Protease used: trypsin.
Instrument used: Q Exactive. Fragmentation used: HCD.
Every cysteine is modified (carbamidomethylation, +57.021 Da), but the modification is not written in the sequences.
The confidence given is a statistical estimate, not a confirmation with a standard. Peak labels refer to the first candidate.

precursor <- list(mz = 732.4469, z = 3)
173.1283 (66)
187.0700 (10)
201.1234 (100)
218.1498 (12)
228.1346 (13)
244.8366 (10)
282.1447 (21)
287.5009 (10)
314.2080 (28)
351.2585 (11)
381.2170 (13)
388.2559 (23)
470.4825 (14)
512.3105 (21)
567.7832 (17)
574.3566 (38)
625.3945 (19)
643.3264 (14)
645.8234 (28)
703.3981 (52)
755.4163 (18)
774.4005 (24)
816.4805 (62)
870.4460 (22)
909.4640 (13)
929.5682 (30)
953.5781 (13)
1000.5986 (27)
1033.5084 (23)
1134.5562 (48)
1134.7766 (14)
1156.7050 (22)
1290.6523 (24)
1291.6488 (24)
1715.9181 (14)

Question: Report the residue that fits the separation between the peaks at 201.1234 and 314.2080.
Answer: Spacing 113.0846 -> leucine or isoleucine (L/I), residue mass 113.0841.

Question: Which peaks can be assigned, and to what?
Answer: 218.1498 is y2 +AK; 388.2559 is y4 +GI; 574.3566 is y6 +SV; 703.3981 is y7 +E; 816.4805 is y8 +L; 929.5682 is y9 +I; 1000.5986 is y10 +A; 1156.7050 is y12 +GV; 201.1234 is b2 +SL; 314.2080 is b3 +I; 512.3105 is b5 +PT; 173.1283 is a2; 228.1346 is int GVA; 625.3945 is int PTTVLI

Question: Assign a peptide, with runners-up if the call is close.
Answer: SLIPTTVLITGVAILESVGIAK
Reliability: confident

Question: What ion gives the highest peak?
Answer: The peak at m/z 201.1234 comes from b2, that is, the first 2 residues (SL), charge 1+.

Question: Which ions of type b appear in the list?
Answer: b2, b3 and b5.